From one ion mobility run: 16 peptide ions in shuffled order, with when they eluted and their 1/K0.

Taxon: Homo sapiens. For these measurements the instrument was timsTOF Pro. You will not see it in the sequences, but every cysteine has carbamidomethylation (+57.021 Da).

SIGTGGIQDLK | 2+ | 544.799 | 41.0 min | 0.910
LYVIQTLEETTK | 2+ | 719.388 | 67.2 min | 0.987
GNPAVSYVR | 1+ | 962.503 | 29.1 min | 1.268
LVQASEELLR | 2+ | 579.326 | 46.7 min | 0.916
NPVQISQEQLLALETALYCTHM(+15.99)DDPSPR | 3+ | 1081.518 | 90.4 min | 1.052
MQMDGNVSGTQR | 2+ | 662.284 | 26.2 min | 0.941
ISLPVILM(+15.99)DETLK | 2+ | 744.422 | 83.0 min | 1.009
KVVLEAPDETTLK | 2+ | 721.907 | 42.7 min | 0.989
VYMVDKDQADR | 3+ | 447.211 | 24.9 min | 0.779
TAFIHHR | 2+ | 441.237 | 0.1 min | 0.774
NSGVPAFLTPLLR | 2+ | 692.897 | 88.5 min | 0.959
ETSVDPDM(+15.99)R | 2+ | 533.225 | 18.4 min | 0.850
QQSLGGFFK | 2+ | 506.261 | 50.8 min | 0.857
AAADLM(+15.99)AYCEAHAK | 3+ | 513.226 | 30.3 min | 0.810
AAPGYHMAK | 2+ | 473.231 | 13.4 min | 0.827
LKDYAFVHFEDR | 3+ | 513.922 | 47.0 min | 0.852